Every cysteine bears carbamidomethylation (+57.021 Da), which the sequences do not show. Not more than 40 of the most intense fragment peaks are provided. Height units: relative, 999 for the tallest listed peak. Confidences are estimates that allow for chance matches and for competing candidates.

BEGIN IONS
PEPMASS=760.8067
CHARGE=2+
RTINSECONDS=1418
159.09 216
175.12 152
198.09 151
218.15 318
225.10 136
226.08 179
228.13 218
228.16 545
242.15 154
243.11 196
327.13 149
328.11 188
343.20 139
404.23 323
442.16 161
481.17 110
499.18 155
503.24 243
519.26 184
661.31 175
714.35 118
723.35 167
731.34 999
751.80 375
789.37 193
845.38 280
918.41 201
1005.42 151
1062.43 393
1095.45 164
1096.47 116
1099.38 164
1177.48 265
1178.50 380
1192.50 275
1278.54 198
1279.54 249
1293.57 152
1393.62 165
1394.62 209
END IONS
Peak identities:
* 159.09 = immonium W
* 218.15 = y2
* 225.10 = b2-H2O
* 226.08 = b2-NH3
* 243.11 = b2
* 327.13 = b3-NH3
* 328.11 = PDD internal
* 404.23 = y3
* 442.16 = b4-NH3
* 499.18 = b5-NH3
* 519.26 = y4
* 731.34 = y6
* 751.80 = prec-H2O^2+
* 845.38 = y7
* 1005.42 = y8
* 1062.43 = y9
* 1099.38 = b10-H2O
Best candidate: QNTDGCNPDDWAK
Match confidence: confident, 99%
PTMs: only the fixed ones | Explained intensity: 49% | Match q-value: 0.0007 | Protein's organism: Equus caballus | Observed mass: 1519.599 Da | Specificity: one end was not made by the enzyme | Order taken from the database: Q1-N2, T3-D4, P8-D9, A12-K13

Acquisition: The specimen is from Equus caballus. Paired proteomic comparison of seminal plasma and spermatozoa fractions obtained from the same ejaculates of adult stallions. The aim is to compare abundance-based functional specialization between the two semen compartments. Experimental condition: material: spermatozoa (semen pellet). The protease used was trypsin. Instrument and fragmentation method: Q Exactive HF, HCD.